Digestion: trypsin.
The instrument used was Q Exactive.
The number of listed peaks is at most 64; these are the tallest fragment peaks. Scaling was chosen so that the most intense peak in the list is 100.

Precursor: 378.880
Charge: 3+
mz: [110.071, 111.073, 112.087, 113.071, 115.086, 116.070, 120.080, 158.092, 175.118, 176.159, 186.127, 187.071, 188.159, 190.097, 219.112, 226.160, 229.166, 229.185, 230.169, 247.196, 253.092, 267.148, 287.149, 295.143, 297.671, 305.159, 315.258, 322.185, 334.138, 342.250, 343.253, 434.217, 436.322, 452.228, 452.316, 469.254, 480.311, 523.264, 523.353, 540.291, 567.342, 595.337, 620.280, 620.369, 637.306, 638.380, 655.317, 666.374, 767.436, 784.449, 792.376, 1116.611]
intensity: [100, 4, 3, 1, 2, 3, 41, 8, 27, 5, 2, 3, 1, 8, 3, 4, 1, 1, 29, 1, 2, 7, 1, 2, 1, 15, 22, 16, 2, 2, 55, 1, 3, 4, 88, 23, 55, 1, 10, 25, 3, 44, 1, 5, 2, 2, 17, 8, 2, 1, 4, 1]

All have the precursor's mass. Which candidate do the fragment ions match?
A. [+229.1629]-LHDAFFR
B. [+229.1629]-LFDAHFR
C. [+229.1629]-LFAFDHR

(A)

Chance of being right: 99%
Explained peaks: [(110.071, "H immonium"), (111.073, "H immonium 13C"), (112.087, "R-17 immonium"), (120.080, "F immonium"), (158.092, "y1-17"), (175.118, "y1"), (187.071, "internal DA"), (219.112, "y5^3+"), (230.169, "tag ion"), (253.092, "internal HD"), (267.148, "internal FF-28"), (295.143, "internal FF"), (305.159, "y2-17"), (315.258, "a1"), (322.185, "y2"), (334.138, "internal DAF"), (343.253, "b1"), (452.228, "y3-17"), (452.316, "a2"), (469.254, "y3"), (480.311, "b2"), (523.264, "y4-17"), (540.291, "y4"), (567.342, "a3"), (595.337, "b3"), (637.306, "y5-18"), (638.380, "a4"), (655.317, "y5"), (666.374, "b4"), (792.376, "y6")]